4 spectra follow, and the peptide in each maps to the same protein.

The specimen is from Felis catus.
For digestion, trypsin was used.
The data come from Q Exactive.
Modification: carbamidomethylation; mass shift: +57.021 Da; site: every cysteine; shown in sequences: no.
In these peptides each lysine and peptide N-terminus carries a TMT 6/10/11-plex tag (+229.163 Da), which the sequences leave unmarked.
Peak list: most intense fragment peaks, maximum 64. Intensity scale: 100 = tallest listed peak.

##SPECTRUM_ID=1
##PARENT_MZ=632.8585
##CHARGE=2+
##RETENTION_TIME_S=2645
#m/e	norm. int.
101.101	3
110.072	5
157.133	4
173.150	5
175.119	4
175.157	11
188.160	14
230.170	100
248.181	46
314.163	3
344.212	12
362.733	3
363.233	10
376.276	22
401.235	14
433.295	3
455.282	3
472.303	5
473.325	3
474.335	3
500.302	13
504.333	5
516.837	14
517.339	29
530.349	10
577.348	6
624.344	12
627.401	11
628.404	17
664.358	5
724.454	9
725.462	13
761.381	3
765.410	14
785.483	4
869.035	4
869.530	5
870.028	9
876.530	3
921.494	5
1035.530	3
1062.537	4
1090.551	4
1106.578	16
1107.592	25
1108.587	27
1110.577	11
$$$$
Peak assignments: 376.276 y(1); 504.333 y(2); 664.358 y(3); 765.410 y(4); 921.494 y(6); 344.212 b(1); 401.235 b(2); 500.302 b(3); 761.381 b(5); 472.303 a(3); 624.344 prec-17^2+; 230.170 cleaved tag
Hits:
1) NGVTCQK, 99%

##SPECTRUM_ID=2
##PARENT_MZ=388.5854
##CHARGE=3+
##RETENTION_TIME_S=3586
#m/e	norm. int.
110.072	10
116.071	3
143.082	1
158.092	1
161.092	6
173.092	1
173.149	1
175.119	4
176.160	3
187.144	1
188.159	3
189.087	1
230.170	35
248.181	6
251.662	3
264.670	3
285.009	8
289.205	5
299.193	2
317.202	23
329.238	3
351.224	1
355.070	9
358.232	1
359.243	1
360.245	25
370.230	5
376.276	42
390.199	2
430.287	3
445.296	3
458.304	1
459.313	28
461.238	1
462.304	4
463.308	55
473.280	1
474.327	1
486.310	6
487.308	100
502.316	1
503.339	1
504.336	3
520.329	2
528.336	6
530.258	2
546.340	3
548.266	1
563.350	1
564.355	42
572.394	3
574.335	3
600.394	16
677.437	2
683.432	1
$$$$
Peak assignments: 376.276 y(1); 463.308 y(2); 564.355 y(3); 677.437 y(4); 317.202 b(1); 487.308 b(3); 600.394 b(4); 445.296 y(2)-18; 546.340 y(3)-18; 370.230 b(2)-18; 683.432 b(5)-18; 289.205 a(1); 360.245 a(2); 459.313 a(3); 572.394 a(4); 161.092 internal TS-28; 189.087 internal TS; 230.170 cleaved tag
Hits:
1) SAVITSK, 98%

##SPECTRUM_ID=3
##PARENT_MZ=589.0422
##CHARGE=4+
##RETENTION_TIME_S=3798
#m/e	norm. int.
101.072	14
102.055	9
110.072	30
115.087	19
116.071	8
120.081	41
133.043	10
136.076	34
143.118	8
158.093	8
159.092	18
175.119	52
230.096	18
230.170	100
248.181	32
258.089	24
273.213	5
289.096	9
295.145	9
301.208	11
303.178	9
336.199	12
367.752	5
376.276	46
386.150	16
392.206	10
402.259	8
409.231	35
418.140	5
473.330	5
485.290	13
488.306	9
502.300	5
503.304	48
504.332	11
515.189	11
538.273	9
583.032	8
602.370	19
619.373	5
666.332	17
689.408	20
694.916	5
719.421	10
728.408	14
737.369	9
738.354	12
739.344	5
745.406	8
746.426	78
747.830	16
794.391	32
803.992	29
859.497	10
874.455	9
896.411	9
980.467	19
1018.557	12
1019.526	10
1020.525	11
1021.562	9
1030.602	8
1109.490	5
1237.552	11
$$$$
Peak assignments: 175.119 y(1); 409.231 y(3); 538.273 y(4); 666.332 y(5); 737.369 y(6); 794.391 y(7); 980.467 y(8); 747.830 y(12)^2+; 301.208 b(1); 402.259 b(2); 503.304 b(3); 602.370 b(4); 689.408 b(5); 746.426 b(6); 158.093 y(1)-17; 392.206 y(3)-17; 485.290 b(3)-18; 728.408 b(6)-18; 273.213 a(1); 230.096 internal PC-28; 258.089 internal PC; 289.096 internal CQ; 386.150 internal PCQ; 418.140 internal CQE; 515.189 internal PCQE; 101.072 immonium Q; 102.055 immonium E; 110.072 immonium H; 133.043 immonium C(cam); 159.092 immonium W; 230.170 cleaved tag
Hits:
1) ATTVSGIPCQEWGAQEPHR, 90%

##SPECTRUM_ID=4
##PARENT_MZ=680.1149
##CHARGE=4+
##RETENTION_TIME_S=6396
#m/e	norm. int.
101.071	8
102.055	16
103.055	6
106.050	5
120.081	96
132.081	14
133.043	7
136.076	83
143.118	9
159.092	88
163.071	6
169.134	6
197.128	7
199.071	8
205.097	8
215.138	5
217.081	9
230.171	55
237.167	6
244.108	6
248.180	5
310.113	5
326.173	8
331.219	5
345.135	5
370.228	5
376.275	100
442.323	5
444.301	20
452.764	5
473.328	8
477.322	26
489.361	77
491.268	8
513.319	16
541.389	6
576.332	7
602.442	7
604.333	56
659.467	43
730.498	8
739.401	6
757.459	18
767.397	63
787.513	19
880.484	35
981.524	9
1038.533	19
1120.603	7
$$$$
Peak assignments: 376.275 y(1); 489.361 y(2); 602.442 y(3); 659.467 y(4); 730.498 y(5); 787.513 y(6); 331.219 b(1); 444.301 b(2); 604.333 b(3); 767.397 b(4); 880.484 b(5); 981.524 b(6); 1038.533 b(7); 576.332 a(3); 739.401 a(4); 197.128 internal IT-18; 199.071 internal DT-18; 205.097 internal FG; 215.138 internal IT; 217.081 internal DT; 244.108 internal GW; 101.071 immonium Q; 120.081 immonium F; 133.043 immonium C(cam); 136.076 immonium Y; 159.092 immonium W; 230.171 cleaved tag
Hits:
1) TLCYITGWGDTQGTFGAGLLK, 99%

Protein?
Plasminogen (PLG, A0ABI7ZLQ3).

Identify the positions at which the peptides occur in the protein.
NGVTCQK (120-126), ATTVSGIPCQEWGAQEPHR (496-514), SAVITSK (676-682), TLCYITGWGDTQGTFGAGLLK (699-719).

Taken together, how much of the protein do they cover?
7% of the sequence (54 out of 812 residues).